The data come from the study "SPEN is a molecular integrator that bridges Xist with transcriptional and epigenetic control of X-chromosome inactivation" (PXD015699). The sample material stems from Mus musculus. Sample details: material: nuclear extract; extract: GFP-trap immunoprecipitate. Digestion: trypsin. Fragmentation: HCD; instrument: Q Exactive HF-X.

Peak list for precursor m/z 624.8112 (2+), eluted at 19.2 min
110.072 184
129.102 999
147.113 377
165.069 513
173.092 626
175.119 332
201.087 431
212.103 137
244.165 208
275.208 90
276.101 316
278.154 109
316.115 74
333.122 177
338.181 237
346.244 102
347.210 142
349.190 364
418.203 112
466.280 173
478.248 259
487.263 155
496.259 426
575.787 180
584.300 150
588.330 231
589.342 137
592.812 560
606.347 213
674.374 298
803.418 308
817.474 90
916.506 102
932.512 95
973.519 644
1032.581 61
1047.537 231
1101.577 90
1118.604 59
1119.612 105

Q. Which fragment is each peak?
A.
  110.072 immonium H
  175.119 y1
  212.103 b2-64
  276.101 b2
  333.122 b3
  338.181 y2
  466.280 y3
  487.263 y8^2
  592.812 p-64^2
  674.374 y5
  803.418 y6
  916.506 y7
  973.519 y8
  1101.577 y9

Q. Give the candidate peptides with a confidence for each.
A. M(ox)QGLEAHKYR
Probability correct: 99%
Other possibilities: none

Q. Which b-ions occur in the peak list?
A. b2 and b3.